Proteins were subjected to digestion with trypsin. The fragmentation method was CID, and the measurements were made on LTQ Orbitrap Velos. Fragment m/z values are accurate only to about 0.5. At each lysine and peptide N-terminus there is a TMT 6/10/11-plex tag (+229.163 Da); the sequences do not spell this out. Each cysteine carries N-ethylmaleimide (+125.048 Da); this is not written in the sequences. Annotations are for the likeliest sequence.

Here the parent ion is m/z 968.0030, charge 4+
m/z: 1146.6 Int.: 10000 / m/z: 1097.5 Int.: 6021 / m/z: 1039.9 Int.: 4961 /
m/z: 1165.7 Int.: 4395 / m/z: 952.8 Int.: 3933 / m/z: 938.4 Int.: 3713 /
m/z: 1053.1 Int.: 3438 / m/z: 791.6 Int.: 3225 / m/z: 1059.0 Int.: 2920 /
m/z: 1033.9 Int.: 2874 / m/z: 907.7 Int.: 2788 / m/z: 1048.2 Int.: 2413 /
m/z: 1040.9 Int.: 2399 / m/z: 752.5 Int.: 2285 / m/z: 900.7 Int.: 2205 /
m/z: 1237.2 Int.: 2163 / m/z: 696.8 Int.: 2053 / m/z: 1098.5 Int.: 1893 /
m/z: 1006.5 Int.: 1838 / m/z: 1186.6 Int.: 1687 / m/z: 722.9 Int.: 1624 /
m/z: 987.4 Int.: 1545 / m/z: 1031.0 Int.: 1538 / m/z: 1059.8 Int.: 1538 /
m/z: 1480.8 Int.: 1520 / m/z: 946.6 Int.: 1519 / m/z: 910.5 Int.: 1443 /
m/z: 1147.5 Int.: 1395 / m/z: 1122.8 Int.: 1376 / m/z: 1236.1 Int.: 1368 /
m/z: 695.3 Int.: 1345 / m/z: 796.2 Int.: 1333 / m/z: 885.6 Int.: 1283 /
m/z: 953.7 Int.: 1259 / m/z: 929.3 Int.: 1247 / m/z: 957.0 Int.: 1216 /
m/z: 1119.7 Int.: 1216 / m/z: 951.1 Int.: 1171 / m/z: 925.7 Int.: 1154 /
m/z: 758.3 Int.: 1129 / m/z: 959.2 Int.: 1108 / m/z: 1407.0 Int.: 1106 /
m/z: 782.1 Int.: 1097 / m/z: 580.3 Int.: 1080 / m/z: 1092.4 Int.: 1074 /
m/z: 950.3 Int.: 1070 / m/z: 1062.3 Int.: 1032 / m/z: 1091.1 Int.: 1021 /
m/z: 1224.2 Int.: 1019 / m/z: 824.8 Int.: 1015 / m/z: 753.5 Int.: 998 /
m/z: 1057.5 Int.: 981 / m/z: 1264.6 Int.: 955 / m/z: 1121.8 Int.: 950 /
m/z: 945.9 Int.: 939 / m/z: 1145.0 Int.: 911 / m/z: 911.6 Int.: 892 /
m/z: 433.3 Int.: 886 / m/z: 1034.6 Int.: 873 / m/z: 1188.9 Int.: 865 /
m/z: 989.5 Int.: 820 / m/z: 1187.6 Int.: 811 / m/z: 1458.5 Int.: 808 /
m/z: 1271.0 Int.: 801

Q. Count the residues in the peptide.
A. The peptide is 29 residues long.

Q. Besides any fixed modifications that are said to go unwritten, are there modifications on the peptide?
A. No.

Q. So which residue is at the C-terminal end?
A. That is lysine (K).

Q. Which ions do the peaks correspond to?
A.
b27+++: 1146.6
b26+++: 1097.5
y24+++ or b24+++: 1039.9
b28+++: 1165.7
b21+++: 938.4
b18+++: 791.6
y5: 752.5
b20+++ or b6: 900.7
b18++: 1186.6
y7: 910.5
b19++: 1236.1
y4: 695.3
b21++: 1407.0
y3: 580.3
y8: 1057.5
y7 M+1: 911.6
y2: 433.3

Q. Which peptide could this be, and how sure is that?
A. AHADEFPLTTDSSEKQGVVCIFGTGDFGK
P(correct): 99%

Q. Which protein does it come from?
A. Metalloreductase STEAP4 (Steap4, Q923B6), residues 4 to 32.